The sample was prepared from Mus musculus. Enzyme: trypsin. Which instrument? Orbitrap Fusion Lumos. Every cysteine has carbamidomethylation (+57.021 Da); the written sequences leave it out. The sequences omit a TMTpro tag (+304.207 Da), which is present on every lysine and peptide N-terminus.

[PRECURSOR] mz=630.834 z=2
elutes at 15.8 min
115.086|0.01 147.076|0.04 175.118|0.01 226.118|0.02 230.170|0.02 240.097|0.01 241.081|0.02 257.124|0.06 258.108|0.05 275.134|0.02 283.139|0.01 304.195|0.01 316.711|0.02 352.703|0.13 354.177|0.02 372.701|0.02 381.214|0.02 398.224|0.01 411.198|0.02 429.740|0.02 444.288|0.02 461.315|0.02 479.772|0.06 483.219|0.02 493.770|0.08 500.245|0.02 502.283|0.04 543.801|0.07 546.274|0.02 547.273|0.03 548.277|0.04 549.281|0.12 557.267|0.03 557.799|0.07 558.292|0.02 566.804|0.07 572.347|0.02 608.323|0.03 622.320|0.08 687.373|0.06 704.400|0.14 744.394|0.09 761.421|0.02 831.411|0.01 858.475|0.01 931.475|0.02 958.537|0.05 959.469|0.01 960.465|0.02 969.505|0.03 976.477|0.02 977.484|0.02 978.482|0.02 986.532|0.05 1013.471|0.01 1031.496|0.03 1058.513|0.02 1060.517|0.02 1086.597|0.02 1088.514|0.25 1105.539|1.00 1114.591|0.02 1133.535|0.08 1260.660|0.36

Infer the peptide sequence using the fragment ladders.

The precursor at m/z 630.834, charge 2+, has a neutral mass of 1259.653 Da.

Reading the y ions from the C-terminus, with water plus a proton (19.018) as the start:
y1 147.076: +128.058 = Q
y2 275.134: +128.058 = Q
y4 500.245: +225.111 = a gap consistent with P + Q
y5 557.267: +57.022 = G
Subtract the last y ion from the whole peptide (MH+): 703.39 = an unresolved gap

Starting from a proton (1.007), the b series reads from the N-terminus:
b1 461.315: +460.308 = R with the terminal +304.21
b3 704.400: +243.085 = a gap consistent with D + Q, or E + N, or G + W
b4 761.421: +57.021 = G
b5 858.475: +97.054 = P
b6 986.532: +128.057 = Q
b7 1114.591: +128.059 = Q
From the last b ion to the whole peptide (MH+, less water): 128.06 = Q

That gives R(243.085 Da)GPQQQ; these steps do not settle the rest.

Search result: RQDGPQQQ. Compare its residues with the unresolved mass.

243.085 = QD (calculated 243.086)
Its calculated mass is 1259.654 Da, and the precursor gives 1259.653.

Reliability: 99%
Peaks accounted for:
  147.076 y1
  257.124 y2-H2O
  258.108 y2-NH3
  275.134 y2
  283.139 internal-GPQ
  354.177 internal-PQQ
  372.701 b4-NH3++
  381.214 b4++
  411.198 internal-GPQQ
  429.740 b5++
  461.315 b1
  483.219 y4-NH3
  493.770 b6++
  500.245 y4
  549.281 b7-NH3++
  557.267 y5
  557.799 b7++
  572.347 b2-NH3
  622.320 precursor-NH3++
  687.373 b3-NH3
  704.400 b3
  744.394 b4-NH3
  761.421 b4
  858.475 b5
  958.537 a6
  969.505 b6-NH3
  986.532 b6
  1086.597 a7
  1114.591 b7
  1260.660 precursor